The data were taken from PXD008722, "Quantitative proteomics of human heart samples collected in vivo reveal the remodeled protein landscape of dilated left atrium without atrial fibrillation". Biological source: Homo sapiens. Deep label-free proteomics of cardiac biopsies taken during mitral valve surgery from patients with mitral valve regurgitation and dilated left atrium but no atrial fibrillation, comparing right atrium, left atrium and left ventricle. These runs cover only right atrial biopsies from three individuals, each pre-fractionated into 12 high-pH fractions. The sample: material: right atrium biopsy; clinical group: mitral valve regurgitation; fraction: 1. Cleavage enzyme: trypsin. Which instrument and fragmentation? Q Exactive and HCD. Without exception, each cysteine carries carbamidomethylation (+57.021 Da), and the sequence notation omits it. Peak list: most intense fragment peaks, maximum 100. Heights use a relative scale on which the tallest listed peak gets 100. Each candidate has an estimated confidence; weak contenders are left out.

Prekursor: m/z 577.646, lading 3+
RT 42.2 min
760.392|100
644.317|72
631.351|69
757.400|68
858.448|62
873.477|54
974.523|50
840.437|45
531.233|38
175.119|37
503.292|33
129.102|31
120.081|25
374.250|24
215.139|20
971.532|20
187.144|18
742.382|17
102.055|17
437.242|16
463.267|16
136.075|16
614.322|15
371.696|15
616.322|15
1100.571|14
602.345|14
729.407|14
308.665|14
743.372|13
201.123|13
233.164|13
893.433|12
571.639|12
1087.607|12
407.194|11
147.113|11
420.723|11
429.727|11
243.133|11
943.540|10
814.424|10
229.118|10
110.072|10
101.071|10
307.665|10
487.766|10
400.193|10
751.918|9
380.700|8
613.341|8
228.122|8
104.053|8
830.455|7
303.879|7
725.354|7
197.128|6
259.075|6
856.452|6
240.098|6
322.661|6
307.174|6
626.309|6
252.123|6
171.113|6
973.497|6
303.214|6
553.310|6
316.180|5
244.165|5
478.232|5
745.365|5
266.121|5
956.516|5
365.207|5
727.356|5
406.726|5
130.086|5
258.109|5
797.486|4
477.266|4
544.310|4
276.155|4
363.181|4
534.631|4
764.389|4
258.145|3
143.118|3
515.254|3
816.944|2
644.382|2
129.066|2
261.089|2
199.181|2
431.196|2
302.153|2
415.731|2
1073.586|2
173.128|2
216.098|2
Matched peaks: 175.119: y1+, 303.214: y2+, 374.250: y3+, 503.292: y4+, 631.351: y5+, 316.180: y5++, 760.392: y6+, 380.700: y6++, 873.477: y7+, 437.242: y7++, 974.523: y8+, 487.766: y8++, 1087.607: y9+, 544.310: y9++, 534.631: y13+++, 400.193: b3+, 531.233: b4+, 266.121: b4++, 644.317: b5+, 322.661: b5++, 757.400: b6+, 858.448: b7+, 429.727: b7++, 971.532: b8+, 1100.571: b9+, 613.341: y5-H2O+, 614.322: y5-NH3+, 307.174: y5-H2O++, 307.665: y5-NH3++, 742.382: y6-H2O+, 743.372: y6-NH3+, 371.696: y6-H2O++, 856.452: y7-NH3+, 956.516: y8-H2O+, 626.309: b5-H2O+, 840.437: b7-H2O+, 420.723: b7-H2O++, 477.266: b8-H2O++, 102.055: a1+, 616.322: a5+, 729.407: a6+, 830.455: a7+, 943.540: a8+, 571.639: precursor-H2O+++, 187.144: int(LT-CO), 197.128: int(LT-H2O), 215.139: int(LT), 240.098: int(EQ-H2O), 243.133: int(LE), 258.109: int(EQ), 101.071: imm. Q, 104.053: imm. M
Top hit: ERNMLLTLEQEAKR
Confidence: 0.99
Other possibilities: none
Formula: C72H127N23O24S
Calculated mass: 1729.9145 Da
Share of listed intensity explained: 75%
Bonds covered: 12 of 13
Organism: Homo sapiens
Neutral mass: 1729.916 Da
Residues the ladder does not order: R2-N3